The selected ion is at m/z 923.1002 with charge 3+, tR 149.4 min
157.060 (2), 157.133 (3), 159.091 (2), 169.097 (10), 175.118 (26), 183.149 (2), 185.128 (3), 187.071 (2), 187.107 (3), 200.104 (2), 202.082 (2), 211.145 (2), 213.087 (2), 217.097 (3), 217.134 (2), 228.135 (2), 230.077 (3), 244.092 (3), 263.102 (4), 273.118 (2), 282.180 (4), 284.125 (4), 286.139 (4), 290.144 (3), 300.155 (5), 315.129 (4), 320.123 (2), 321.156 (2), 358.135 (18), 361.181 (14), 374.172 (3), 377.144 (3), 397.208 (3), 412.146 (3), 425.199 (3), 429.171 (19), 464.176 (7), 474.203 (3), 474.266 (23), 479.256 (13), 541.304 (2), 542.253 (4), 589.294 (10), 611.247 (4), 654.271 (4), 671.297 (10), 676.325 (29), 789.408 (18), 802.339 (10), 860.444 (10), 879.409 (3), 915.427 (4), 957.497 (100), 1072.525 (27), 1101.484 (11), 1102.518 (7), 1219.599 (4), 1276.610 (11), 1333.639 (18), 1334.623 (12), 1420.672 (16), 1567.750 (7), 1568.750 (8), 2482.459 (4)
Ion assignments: 175.118 y1, 290.144 y2, 361.181 y3, 474.266 y4, 589.294 y5, 676.325 y6, 789.408 y7, 860.444 y8, 957.497 y9, 479.256 y9++, 1072.525 y10, 1219.599 y11, 1276.610 y12, 1333.639 y13, 1420.672 y14, 1567.750 y15, 230.077 b2, 358.135 b3, 429.171 b4, 542.253 b5, 671.297 b6, 802.339 b7, 915.427 b8, 1101.484 b10, 273.118 y2-NH3, 412.146 b4-NH3, 654.271 b6-NH3, 202.082 a2, 157.133 internal-AL-CO, 169.097 internal-PA, 185.128 internal-AL, 187.071 internal-AD, 200.104 internal-QA, 213.087 internal-DP, 244.092 internal-DQ, 263.102 internal-FD, 282.180 internal-PAL, 284.125 internal-DPA, 286.139 internal-ADV, 300.155 internal-LAD, 315.129 internal-DQA, 320.123 internal-GFD, 374.172 internal-LEM, 377.144 internal-GGFD, 397.208 internal-DPAL, 1568.750 y15 13C
Putative peptide: NDQALEMLADVFSGGFDPALSDIADR
Chance of being right: 99%
Other candidates: none close
Theoretical neutral mass: 2766.2807 Da
Intensity explained: 88%
Bond coverage: 23 of 25
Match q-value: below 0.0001
Order taken from the database: N1-D2, A9-D10

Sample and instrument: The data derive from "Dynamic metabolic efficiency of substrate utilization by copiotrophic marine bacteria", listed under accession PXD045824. Organisms in this study: Alteromonas macleodii and Ruegeria pomeroyi DSS-3. Sample details: strain: DSS-3; material: cells; medium: acetate. Proteins were digested with trypsin. Data were collected on Orbitrap Fusion.